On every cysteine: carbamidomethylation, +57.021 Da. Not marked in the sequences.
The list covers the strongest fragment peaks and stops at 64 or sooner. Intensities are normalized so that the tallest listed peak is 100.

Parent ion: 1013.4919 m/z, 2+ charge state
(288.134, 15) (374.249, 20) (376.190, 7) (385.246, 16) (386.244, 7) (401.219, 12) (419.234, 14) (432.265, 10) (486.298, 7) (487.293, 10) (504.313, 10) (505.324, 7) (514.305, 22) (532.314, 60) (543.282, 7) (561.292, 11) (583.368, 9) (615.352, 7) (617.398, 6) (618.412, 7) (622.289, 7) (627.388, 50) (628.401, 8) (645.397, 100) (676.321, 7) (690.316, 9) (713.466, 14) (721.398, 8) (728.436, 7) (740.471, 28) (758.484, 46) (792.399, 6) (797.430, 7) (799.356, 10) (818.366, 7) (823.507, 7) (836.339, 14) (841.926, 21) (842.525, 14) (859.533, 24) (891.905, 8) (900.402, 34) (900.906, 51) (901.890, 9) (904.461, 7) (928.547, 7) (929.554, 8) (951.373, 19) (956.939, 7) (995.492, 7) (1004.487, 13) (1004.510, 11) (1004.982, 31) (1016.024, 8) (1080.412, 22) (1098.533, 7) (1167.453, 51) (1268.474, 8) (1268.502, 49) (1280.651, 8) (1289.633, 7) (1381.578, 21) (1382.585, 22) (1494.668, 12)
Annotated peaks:
* 561.292 = y5
* 676.321 = y6
* 836.339 = y7
* 951.373 = y8
* 1080.412 = y9
* 1167.453 = y10
* 1268.502 = y11
* 1381.578 = y12
* 1494.668 = y13
* 900.402 = y16²⁺
* 956.939 = y17²⁺
* 374.249 = b3
* 532.314 = b5
* 645.397 = b6
* 758.484 = b7
* 859.533 = b8
* 543.282 = y5-H2O
* 818.366 = y15-NH3²⁺
* 891.905 = y16-NH3²⁺
* 514.305 = b5-H2O
* 627.388 = b6-H2O
* 740.471 = b7-H2O
* 928.547 = b9-H2O
* 1004.487 = precursor-H2O²⁺
* 1004.982 = precursor-NH3²⁺
* 385.246 = int GTLL
* 900.906 = y16²⁺ 13C
* 1382.585 = y12 13C
Proposed sequence: LIFGTLLTSEDCDDAVEK
Assignment confidence: 99%
Could also be: nothing close
Modifications: only the fixed ones | Elemental formula: C87H140N20O33S | Calculated mass: 2024.9612 Da | Precursor error: +4.0 ppm | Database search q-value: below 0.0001 | Measured neutral mass: 2024.969 Da | Order taken from the database: G4-T5, D14-K18

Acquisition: Sample: Adineta vaga. Sample conditions: material: whole animal soluble protein extract. The sample was digested using trypsin. The data come from timsTOF Pro.